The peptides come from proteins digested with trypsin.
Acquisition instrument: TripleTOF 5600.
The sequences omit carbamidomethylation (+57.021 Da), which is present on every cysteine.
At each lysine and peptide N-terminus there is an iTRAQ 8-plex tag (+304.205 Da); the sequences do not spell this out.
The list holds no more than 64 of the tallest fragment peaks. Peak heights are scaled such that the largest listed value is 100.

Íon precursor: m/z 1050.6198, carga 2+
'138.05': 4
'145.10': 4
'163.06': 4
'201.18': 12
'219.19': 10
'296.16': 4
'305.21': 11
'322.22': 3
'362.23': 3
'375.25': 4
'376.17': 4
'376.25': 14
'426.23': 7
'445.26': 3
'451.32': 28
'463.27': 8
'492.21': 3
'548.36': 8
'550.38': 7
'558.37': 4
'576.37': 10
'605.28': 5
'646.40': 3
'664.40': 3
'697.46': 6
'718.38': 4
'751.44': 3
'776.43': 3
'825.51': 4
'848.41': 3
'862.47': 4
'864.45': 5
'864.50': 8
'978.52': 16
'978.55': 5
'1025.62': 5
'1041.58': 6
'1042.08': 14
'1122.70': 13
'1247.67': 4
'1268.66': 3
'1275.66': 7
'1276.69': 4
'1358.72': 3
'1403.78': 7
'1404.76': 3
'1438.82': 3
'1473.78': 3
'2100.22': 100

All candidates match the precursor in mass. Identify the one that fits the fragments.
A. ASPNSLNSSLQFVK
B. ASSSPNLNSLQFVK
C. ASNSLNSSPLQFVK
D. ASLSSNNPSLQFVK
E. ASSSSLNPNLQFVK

D, sequence ASLSSNNPSLQFVK. Series b and y, matched ions: 8 for A, 8 for B, 9 for C, 11 for D and 7 for E.

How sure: high, 99%
Peaks accounted for: 305.21 cleaved tag, 376.25 b1, 426.23 internal PSLQ, 445.26 b2-H2O, 451.32 y1, 463.27 b2, 548.36 a3, 550.38 y2, 576.37 b3, 697.46 y3, 825.51 y4, 864.45 b6, 978.52 b7, 1025.62 y6, 1041.58 precursor-H2O++, 1042.08 precursor-NH3++, 1122.70 y7, 1275.66 b10